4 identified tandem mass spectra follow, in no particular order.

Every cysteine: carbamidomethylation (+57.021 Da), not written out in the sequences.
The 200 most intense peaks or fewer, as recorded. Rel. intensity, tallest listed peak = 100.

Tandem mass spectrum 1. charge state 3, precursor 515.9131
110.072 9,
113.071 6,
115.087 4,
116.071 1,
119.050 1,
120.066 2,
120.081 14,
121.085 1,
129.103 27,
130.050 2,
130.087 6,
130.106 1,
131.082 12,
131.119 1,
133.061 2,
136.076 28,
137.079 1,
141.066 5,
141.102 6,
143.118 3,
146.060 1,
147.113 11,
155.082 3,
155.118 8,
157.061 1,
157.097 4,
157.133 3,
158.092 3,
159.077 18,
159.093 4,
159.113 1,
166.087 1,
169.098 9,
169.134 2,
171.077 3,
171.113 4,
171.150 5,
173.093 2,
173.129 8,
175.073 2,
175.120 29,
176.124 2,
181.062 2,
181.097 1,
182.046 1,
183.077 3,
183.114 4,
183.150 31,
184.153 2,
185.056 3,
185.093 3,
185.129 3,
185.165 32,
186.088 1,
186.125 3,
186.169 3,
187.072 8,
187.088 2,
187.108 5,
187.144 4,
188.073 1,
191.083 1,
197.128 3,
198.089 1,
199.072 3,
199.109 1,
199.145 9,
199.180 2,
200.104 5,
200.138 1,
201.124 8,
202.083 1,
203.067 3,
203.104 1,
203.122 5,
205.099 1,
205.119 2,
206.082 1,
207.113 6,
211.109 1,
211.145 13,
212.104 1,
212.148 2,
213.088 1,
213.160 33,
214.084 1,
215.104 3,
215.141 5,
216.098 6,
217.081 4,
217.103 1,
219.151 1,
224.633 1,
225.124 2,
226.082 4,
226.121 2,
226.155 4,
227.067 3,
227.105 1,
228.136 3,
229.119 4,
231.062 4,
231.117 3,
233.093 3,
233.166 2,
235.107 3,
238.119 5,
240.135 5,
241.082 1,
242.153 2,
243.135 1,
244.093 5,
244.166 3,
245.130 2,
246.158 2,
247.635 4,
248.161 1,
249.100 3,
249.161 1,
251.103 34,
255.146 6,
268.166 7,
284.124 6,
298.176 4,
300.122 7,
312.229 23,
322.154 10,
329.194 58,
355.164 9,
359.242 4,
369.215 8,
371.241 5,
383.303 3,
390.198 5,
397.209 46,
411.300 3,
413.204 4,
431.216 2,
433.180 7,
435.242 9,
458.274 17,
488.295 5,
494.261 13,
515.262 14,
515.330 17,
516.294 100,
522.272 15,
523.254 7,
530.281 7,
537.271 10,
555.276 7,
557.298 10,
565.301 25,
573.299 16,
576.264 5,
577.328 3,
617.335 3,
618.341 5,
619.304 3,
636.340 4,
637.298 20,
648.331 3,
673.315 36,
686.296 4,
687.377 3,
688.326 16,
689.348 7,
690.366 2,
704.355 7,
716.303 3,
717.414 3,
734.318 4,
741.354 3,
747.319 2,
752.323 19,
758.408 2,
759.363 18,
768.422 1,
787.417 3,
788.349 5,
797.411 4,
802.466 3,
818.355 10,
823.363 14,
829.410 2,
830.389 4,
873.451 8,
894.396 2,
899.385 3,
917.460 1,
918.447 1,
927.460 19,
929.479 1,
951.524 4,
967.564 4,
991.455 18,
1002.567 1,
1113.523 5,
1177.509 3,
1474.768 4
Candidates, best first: {"GTPIGEPAADDSLM[+15.9949]R": "99%"}
Formula: C63H104N18O25S | Intensity explained: 22% | Cleavages seen: 11 of 14
Peak labels:
y_1: 175.12
y_2: 322.15
y_3: 435.24
y_4: 522.27
y_5: 637.30
y_6: 752.32
y_7: 823.36
y_8: 894.40
y_9: 991.46
y_11: 1177.51
b_2: 159.08
b_4: 369.22
b_6: 555.28
y_1-17: 158.09
y_3-64: 371.24
y_4-64: 458.27
y_5-64: 573.30
y_6-64: 688.33
y_6-18: 734.32
y_7-64: 759.36
y_9-64: 927.46
y_11-64: 1113.52
b_2-18: 141.07
b_3-18: 238.12
b_6-18: 537.27
a_2: 131.08
a_3: 228.14
y_1+i: 176.12

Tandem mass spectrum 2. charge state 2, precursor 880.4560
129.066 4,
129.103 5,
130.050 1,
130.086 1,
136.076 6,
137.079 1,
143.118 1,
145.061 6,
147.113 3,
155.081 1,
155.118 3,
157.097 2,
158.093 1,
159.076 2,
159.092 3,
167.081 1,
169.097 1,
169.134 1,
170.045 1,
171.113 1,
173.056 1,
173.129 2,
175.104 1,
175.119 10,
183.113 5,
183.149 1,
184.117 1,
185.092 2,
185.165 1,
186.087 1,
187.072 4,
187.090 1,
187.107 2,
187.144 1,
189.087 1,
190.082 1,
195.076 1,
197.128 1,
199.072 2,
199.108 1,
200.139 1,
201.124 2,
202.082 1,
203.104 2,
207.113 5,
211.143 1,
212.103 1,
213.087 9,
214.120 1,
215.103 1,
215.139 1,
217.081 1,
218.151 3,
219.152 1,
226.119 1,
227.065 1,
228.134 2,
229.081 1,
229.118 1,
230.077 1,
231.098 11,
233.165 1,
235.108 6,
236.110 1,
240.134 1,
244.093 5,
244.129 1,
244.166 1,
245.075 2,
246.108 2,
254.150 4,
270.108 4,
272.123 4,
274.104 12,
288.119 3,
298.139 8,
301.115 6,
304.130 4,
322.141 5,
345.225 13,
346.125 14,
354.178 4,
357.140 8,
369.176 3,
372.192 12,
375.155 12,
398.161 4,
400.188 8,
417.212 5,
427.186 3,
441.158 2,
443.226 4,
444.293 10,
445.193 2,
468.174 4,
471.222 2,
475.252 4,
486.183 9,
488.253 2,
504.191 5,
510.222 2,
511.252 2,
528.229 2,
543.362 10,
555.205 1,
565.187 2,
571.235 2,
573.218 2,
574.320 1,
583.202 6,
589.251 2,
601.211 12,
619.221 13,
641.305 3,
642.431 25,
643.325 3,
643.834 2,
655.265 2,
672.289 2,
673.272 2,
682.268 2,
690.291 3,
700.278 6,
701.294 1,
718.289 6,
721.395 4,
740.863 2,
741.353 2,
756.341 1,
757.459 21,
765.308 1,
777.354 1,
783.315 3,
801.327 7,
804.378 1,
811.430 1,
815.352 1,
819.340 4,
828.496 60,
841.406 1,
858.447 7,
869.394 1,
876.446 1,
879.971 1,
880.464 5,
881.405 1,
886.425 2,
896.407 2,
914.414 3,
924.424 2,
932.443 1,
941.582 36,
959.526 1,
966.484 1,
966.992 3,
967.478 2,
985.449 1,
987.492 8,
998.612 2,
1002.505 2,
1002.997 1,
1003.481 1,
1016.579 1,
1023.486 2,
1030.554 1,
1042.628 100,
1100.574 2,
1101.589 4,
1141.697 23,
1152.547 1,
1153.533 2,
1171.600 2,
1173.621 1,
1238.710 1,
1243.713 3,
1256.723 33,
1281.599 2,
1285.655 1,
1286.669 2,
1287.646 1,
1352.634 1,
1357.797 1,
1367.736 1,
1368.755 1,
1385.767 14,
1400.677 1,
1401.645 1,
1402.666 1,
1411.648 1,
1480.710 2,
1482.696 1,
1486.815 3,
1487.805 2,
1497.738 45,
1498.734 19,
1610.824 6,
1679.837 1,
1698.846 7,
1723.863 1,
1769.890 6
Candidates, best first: {"SGETEDVTIADVVVGIR": "99%"}
Formula: C74H126N20O29 | Intensity explained: 60% | Cleavages seen: 14 of 16 | Source protein: Enolase (SMACR_00379, A0A8S8ZQ61) | Location: 377-393
Peak labels:
y_1: 175.12
y_3: 345.23
y_4: 444.29
y_5: 543.36
y_6: 642.43
y_7: 757.46
y_8: 828.50
y_9: 941.58
y_10: 1042.63
y_11: 1141.70
y_12: 1256.72
y_13: 1385.77
y_14: 1486.82
b_2: 145.06
b_3: 274.10
b_4: 375.16
b_5: 504.19
b_6: 619.22
b_7: 718.29
b_8: 819.34
y_1-17: 158.09
y_12-18: 1238.71
b_4-18: 357.14
b_5-18: 486.18
b_6-18: 601.21
b_7-18: 700.28
b_8-18: 801.33
b_9-18: 914.41
b_10-18: 985.45
a_3: 246.11
a_7: 690.29
prec^2: 880.46
int VG-28: 129.10
int GI-28: 143.12
int VG: 157.10
int GE-28: 159.08
int GI: 171.11
int VT-28: 173.13
int VT-18: 183.11
int GE: 187.07
int DV-28: 187.11
int TI-28: 187.14
int TI-18: 197.13
int VT: 201.12
int ET-28: 203.10
int ET-18: 213.09
int DV: 215.10
int TI: 215.14
int ED-28: 217.08
int ED-18: 227.07
int ET: 231.10
int ED: 245.08
int GET-18: 270.11
int GET: 288.12
int TED: 346.13
int TEDV: 445.19
int VT-18+i: 184.12

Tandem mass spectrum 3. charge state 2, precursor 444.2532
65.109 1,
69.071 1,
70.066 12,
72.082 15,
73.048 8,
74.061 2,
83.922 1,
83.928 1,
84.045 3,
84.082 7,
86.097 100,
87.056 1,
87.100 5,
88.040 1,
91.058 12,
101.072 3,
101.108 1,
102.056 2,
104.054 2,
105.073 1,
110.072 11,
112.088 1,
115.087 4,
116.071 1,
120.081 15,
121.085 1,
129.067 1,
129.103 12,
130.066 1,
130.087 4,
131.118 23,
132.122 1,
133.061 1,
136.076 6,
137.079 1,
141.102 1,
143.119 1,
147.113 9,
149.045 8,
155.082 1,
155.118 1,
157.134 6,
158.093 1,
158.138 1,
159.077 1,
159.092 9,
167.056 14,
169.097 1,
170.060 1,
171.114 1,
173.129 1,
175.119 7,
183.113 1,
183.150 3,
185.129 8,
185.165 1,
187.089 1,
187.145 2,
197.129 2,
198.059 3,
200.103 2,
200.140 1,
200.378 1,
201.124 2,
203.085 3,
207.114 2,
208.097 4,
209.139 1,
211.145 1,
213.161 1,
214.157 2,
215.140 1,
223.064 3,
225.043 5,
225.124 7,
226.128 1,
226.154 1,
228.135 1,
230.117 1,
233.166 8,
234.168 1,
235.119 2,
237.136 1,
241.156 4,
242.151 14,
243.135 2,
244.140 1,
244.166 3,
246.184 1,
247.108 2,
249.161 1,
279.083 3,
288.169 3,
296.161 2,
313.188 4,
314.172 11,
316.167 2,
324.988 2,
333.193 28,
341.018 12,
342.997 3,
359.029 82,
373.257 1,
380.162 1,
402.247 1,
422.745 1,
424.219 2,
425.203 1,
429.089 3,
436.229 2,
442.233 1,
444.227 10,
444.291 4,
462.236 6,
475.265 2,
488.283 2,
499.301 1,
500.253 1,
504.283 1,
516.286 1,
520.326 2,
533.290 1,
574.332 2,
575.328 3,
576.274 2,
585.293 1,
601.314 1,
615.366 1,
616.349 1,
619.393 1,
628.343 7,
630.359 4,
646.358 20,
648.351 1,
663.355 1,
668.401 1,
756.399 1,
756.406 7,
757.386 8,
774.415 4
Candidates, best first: {"LQAIEWK": "99%"}
Formula: C42H66N10O11 | Intensity explained: 43% | Cleavages seen: 6 of 6 | Source protein: allantoicase (SMACR_02497, A0A8S8ZGK0) | Location: 286-292
Peak labels:
y_1: 147.11
y_2: 333.19
y_3: 462.24
y_5: 646.36
y_6: 774.42
b_2: 242.15
b_3: 313.19
y_1-18: 129.10
y_1-17: 130.09
y_2-17: 316.17
y_3-18: 444.23
y_5-18: 628.34
y_6-18: 756.41
y_6-17: 757.39
b_2-17: 225.12
b_3-17: 296.16
a_2: 214.16
int AIE: 314.17
int QAIE: 442.23
int AIEW: 500.25
imm(E-18): 84.05
imm(K-17): 84.08
imm(L/I): 86.10
imm(Q): 101.07
imm(K): 101.11
imm(E): 102.06
imm(W): 159.09
imm(L/I)+i: 87.10
b_2-17+i: 226.13

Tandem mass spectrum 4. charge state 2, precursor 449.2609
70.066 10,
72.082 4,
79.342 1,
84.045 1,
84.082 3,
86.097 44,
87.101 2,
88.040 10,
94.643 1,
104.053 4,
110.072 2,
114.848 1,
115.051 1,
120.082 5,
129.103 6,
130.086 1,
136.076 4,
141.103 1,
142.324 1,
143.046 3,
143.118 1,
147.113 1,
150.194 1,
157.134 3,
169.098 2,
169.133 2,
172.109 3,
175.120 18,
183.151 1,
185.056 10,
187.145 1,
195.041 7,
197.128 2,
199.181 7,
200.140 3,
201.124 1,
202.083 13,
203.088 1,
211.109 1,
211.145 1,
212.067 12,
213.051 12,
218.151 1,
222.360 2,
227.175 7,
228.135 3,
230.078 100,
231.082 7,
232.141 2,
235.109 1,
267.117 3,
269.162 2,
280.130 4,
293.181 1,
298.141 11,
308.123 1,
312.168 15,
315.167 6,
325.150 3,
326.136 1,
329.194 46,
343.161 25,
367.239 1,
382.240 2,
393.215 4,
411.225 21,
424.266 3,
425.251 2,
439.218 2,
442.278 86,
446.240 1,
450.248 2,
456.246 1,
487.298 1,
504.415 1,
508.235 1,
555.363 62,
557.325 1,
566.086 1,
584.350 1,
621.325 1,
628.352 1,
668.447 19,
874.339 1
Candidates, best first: {"DNLILPGR": "99%"}
Formula: C39H68N12O12 | Intensity explained: 79% | Cleavages seen: 6 of 7 | Source protein: allantoicase (SMACR_02497, A0A8S8ZGK0) | Location: 227-234
Peak labels:
y_1: 175.12
y_2: 232.14
y_3: 329.19
y_4: 442.28
y_5: 555.36
y_6: 668.45
b_2: 230.08
b_3: 343.16
b_4: 456.25
y_3-17: 312.17
y_4-18: 424.27
y_4-17: 425.25
b_2-18: 212.07
b_2-17: 213.05
b_3-18: 325.15
b_3-17: 326.14
b_4-17: 439.22
a_1: 88.04
a_2: 202.08
a_3: 315.17
int LP-28: 183.15
int LI-28: 199.18
int NL-28: 200.14
int LP: 211.15
int LI: 227.18
int NL: 228.14
imm(P): 70.07
imm(L/I): 86.10
imm(L/I)+i: 87.10
a_2+i: 203.09
b_2+i: 231.08

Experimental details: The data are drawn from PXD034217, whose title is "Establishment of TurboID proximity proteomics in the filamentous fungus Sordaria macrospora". Sample: Sordaria macrospora. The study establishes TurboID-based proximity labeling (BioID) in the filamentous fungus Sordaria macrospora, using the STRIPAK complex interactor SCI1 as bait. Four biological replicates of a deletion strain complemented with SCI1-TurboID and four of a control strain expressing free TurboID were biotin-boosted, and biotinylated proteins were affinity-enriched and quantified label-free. The enzyme used for digestion was trypsin. The experiment used Q Exactive HF as its mass spectrometer. Peaks come from MaxQuant's processed lists, in which most multiply charged fragments are given as 1+.